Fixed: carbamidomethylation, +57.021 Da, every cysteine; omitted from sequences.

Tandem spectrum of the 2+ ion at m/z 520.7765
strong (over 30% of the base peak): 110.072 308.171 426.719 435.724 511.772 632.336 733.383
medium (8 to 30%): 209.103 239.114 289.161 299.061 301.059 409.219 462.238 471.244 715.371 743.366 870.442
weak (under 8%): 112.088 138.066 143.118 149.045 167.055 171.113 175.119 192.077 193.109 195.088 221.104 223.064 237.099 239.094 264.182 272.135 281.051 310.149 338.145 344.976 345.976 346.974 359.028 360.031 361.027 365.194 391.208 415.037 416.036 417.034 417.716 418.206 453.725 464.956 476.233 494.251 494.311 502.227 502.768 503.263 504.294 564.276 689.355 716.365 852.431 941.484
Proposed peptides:
* VAHTLTENR | 0.99
Modifications: none | Molecular formula: C43H73N15O15 | Bonds covered: 7 of 8 | Source protein: RAC-alpha serine/threonine-protein kinase (AKT1, P31749) | Residues whose order the peaks leave open: L5-T6
Explained peaks: 110.072 H immonium, 112.088 R-NH3 immonium, 143.118 a2, 171.113 b2, 175.119 y1, 209.103 int. AH, 221.104 int. HT-H2O, 239.114 int. HT, 272.135 y2-NH3, 289.161 y2, 308.171 b3, 310.149 int. AHT, 391.208 b4-H2O, 409.219 b4, 418.206 y3, 426.719 y7-H2O++, 435.724 y7++, 462.238 y8-H2O++, 471.244 y8++, 502.227 y4-NH3, 504.294 b5-H2O, 511.772 precursor-H2O++, 632.336 y5, 715.371 y6-H2O, 733.383 y6, 852.431 y7-H2O, 870.442 y7, 941.484 y8

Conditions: Sample from Homo sapiens. Fragment ions were generated by HCD.